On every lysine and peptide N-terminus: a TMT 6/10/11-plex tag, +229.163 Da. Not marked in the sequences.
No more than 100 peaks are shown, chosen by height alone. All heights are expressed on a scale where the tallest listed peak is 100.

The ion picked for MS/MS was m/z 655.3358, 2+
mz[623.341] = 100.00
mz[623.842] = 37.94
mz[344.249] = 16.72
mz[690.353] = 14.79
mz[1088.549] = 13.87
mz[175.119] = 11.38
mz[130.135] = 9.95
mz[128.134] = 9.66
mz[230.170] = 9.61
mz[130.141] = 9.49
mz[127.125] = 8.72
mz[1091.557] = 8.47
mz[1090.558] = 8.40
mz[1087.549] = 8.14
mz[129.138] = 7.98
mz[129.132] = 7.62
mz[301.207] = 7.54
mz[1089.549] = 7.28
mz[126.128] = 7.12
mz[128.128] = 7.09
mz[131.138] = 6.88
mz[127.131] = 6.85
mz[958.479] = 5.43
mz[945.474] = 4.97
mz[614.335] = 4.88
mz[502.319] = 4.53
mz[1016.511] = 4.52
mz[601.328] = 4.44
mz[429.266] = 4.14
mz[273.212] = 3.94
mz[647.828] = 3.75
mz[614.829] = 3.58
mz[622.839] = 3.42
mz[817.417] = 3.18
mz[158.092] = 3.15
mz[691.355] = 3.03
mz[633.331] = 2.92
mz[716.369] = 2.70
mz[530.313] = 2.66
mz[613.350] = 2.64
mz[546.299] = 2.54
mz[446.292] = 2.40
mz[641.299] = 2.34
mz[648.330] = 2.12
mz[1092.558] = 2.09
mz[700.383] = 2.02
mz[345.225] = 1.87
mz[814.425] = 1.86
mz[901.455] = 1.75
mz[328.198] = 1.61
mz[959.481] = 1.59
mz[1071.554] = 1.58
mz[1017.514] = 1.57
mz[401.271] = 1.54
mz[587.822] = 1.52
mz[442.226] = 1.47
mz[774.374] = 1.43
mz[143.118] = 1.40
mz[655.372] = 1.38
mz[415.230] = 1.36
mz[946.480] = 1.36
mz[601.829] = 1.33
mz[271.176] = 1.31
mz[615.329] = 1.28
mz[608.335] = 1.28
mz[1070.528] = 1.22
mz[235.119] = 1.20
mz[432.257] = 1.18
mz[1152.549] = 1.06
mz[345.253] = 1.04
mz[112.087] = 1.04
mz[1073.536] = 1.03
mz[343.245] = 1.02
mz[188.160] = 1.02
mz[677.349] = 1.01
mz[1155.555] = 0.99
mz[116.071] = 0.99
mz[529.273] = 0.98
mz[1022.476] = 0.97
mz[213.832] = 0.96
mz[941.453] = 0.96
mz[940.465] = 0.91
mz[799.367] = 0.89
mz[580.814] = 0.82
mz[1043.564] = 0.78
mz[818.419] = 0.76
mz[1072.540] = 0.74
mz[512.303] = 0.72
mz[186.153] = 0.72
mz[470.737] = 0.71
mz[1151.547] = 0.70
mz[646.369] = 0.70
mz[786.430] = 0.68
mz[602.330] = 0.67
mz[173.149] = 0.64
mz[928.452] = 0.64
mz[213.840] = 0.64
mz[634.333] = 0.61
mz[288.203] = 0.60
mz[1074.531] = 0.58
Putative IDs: {"AQTM[Oxidation]SNSGIR": "99%"}
Modifications: oxidation on M4
Monoisotopic mass: 1308.6659 Da
Error: -6.7 ppm
Protein's organism: Equus caballus
Neutral mass: 1308.657 Da
Peak labels: 112.087 is imm. R-NH3, 126.128 is reporter ion, 127.125 is reporter ion, 127.131 is reporter ion, 128.128 is reporter ion, 128.134 is reporter ion, 129.132 is reporter ion, 129.138 is reporter ion, 130.135 is reporter ion, 130.141 is reporter ion, 131.138 is reporter ion, 158.092 is y1-NH3, 175.119 is y1, 230.170 is cleaved tag, 271.176 is y2-NH3, 273.212 is a1, 288.203 is y2, 301.207 is b1, 328.198 is y3-NH3, 345.225 is y3, 401.271 is a2, 415.230 is y4-NH3, 429.266 is b2, 432.257 is y4, 502.319 is a3, 512.303 is b3-H2O, 529.273 is y5-NH3, 530.313 is b3, 546.299 is y5, 613.350 is b4-CH4SO, 623.341 is parent-CH4SO 2+, 623.842 is parent-CH4SO 2+ isotope, 633.331 is y6, 634.333 is y6 isotope, 677.349 is b4, 700.383 is b5-CH4SO, 716.369 is y7-CH4SO, 814.425 is b6-CH4SO, 817.417 is y8-CH4SO, 818.419 is y8-CH4SO isotope, 901.455 is b7-CH4SO, 945.474 is y9-CH4SO, 946.480 is y9-CH4SO isotope, 958.479 is b8-CH4SO, 959.481 is b8-CH4SO isotope, 1022.476 is b8, 1071.554 is b9-CH4SO, 1072.540 is b9-CH4SO isotope

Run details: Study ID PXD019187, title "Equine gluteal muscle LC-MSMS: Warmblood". This one is from Equus caballus. Enzyme: trypsin. The peptides were measured on Q Exactive HF.